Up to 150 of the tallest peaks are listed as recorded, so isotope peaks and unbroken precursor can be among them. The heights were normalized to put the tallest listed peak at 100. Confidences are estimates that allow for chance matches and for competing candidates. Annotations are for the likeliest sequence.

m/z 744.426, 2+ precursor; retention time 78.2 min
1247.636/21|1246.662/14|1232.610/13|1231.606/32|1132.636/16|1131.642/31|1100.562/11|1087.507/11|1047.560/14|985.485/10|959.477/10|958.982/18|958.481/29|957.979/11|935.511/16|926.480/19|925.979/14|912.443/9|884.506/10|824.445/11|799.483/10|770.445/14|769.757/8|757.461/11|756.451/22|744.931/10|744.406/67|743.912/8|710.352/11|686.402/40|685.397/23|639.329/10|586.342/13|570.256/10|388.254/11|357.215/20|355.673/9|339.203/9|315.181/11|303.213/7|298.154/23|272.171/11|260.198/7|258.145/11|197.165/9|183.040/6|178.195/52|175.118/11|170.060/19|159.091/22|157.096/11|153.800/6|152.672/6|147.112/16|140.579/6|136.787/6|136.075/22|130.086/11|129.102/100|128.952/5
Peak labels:
147.11  y1
388.25  y3
935.51  y8
1131.64  y10
1246.66  y11
357.22  b3
824.45  b8
129.10  y1-H2O
130.09  y1-NH3
258.15  y2-NH3
339.20  b3-H2O
136.08  Imm-Y
1132.64  y10 iso1
Possible sequences:
* KIDPVGVDYILQK (confidence 99%)
Elemental formula: C69H114N16O20; Intensity explained: 29%; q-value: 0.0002; Source protein: Bridge-like lipid transfer protein family member 1 (BLTP1, Q2LD37); Species: Homo sapiens; Order not fixed by the main ion series: K1-I2, P4-V5, G6-D8, Y9-I10, L11-Q12

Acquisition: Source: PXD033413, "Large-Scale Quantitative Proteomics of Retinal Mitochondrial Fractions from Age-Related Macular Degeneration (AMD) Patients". In terms of species, the sample is from Homo sapiens. The sample: material: retinal pigment epithelium, organelle-enriched fraction; clinical group: no AMD (Minnesota Grading System stage 1). The digesting enzyme was trypsin. Measured on Orbitrap Fusion Lumos.